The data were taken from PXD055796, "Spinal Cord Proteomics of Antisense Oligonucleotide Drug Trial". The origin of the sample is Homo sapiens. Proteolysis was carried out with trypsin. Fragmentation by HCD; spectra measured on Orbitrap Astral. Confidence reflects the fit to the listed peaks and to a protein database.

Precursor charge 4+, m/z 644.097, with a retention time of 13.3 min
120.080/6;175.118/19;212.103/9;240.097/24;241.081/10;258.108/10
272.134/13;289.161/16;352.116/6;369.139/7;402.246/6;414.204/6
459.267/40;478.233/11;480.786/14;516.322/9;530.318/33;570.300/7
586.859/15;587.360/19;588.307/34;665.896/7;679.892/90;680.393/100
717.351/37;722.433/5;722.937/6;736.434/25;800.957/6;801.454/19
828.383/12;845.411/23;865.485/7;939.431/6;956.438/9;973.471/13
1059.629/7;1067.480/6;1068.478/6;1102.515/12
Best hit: [TMTpro]-RTPMGIVLDALEQQEEGINR - near certain
Mods: a TMTpro tag on the N-terminus
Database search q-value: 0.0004
Source protein: PRA1 family protein 3 (ARL6IP5, O75915)
Location: 159-178
Protein's organism: Homo sapiens
Explained peaks: 175.118 = y1, 240.097 = internal EQ-H2O, 258.108 = internal EQ, 272.134 = y2-NH3, 289.161 = y2, 402.246 = y3, 414.204 = y7-H2O²⁺, 459.267 = y4, 478.233 = y8-H2O²⁺, 480.786 = b6²⁺, 530.318 = b7²⁺, 570.300 = y5-H2O, 586.859 = b8²⁺, 587.360 = b8²⁺ iso1, 588.307 = y5, 679.892 = b10²⁺, 680.393 = b10²⁺ iso1, 717.351 = y6, 736.434 = b11²⁺, 800.957 = b12²⁺, 828.383 = y7-NH3, 845.411 = y7, 956.438 = y8-NH3, 973.471 = y8, 1059.629 = b7, 1102.515 = y9